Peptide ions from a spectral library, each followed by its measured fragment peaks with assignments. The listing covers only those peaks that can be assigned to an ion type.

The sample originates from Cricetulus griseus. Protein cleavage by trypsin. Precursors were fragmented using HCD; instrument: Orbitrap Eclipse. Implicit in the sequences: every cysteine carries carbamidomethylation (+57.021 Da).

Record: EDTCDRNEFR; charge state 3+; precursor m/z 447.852
- (175.118,51) <y1>
- (217.082,16) <a2>
- (227.066,17) <b2-18>
- (322.187,41) <y2>
- (361.191,29) <y5(2+)>
- (410.191,14) <y6-17(2+)>
- (418.705,66) <y6(2+)>
- (490.206,26) <y7-17(2+)>
- (498.718,100) <y7(2+)>
- (540.725,12) <y8-17(2+)>
- (549.240,75) <y8(2+)>
- (606.756,18) <y9(2+)>
Match probability: 99%

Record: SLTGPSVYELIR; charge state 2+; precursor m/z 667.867
- (159.076,45) <int(TG)>
- (173.128,100) <a2>
- (175.119,24) <y1>
- (187.107,25) <int(SV)>
- (201.123,66) <b2>
- (341.183,13) <b4-18>
- (488.777,52) <y8(2+)>
- (517.290,16) <y9(2+)>
- (558.808,10) <y10-18(2+)>
- (567.804,11) <y10(2+)>
- (624.338,15) <b7-18>
- (658.853,10) <precursor-18(2+)>
- (693.388,48) <y5>
- (792.469,16) <y6>
- (879.487,26) <y7>
- (976.539,62) <y8>
- (1033.564,70) <y9>
- (1134.619,52) <y10>
Match probability: 99%